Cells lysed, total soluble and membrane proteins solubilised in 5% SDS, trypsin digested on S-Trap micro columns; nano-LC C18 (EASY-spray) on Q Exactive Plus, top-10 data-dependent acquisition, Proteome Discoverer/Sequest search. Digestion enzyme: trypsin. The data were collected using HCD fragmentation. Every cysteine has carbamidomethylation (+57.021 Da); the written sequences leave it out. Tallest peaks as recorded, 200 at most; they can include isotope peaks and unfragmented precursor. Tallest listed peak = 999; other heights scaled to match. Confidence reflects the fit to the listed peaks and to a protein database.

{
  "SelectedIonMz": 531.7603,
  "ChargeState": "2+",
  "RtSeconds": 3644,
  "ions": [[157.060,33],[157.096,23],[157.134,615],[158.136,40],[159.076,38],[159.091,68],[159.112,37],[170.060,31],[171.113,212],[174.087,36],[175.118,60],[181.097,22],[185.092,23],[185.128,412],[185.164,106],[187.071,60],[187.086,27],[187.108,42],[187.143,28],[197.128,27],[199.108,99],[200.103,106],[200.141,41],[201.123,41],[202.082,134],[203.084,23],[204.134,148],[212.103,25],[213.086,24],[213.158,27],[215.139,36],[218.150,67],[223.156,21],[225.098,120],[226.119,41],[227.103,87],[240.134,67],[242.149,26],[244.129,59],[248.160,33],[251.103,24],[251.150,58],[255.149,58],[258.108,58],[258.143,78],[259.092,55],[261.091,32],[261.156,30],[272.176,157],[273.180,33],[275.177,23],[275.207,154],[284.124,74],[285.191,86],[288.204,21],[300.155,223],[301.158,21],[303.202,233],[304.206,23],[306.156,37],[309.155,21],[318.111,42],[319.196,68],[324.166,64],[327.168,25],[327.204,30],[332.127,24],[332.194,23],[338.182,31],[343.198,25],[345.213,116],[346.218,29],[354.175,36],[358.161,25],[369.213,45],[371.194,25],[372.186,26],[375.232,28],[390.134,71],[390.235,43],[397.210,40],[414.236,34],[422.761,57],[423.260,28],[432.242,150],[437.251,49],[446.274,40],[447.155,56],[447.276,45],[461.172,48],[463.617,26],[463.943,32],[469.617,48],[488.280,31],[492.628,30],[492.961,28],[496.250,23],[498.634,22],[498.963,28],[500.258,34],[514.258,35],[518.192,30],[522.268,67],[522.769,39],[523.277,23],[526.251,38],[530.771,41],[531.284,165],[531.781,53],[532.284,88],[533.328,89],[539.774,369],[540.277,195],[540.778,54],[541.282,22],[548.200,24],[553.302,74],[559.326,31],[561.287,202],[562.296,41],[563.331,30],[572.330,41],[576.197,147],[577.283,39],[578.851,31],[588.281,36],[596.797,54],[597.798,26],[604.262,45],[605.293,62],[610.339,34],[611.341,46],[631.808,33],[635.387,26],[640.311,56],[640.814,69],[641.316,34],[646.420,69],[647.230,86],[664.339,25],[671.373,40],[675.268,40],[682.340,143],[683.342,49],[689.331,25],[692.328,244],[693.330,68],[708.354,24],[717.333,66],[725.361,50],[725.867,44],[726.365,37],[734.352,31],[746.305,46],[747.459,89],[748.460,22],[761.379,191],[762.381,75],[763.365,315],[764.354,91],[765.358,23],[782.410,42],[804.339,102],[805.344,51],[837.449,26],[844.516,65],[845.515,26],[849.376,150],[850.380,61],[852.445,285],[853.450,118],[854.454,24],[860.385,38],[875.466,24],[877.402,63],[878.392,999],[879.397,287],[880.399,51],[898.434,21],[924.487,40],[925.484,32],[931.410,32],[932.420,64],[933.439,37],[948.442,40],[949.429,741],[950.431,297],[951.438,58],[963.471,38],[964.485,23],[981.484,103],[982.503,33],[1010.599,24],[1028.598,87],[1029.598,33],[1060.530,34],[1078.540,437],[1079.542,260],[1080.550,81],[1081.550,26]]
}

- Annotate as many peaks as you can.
  y(2) = 204.134, y(3) = 303.202, y(4) = 432.242, y(5) = 561.287, y(6) = 692.328, y(7) = 763.365, y(8) = 878.392, y(9) = 949.429, b(2) = 185.128, b(3) = 300.155, b(4) = 371.194, y(2)-NH3 = 187.108, y(3)-H2O = 285.191, y(4)-H2O = 414.236, y(8)-H2O = 860.385, y(9)-H2O = 931.410, a(2) = 157.134, a(4) = 343.198, int. ADA = 258.108, int. DAM = 318.111, int. AME = 332.127, int. EEV = 358.161, int. MEE = 390.134, int. DAME = 447.155, int. AMEE = 461.172, a(2) isotope = 158.136, b(3) isotope = 301.158, y(3) isotope = 304.206, y(5) isotope = 562.296, y(6) isotope = 693.330, y(8) isotope = 879.397, y(8) 2nd isotope = 880.399, y(9) isotope = 950.431, y(9) 2nd isotope = 951.438

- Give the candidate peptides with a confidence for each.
  IADAMEEVGK (99%)

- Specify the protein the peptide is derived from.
  Chaperonin GroEL (groEL, O67943), residues 162 to 171.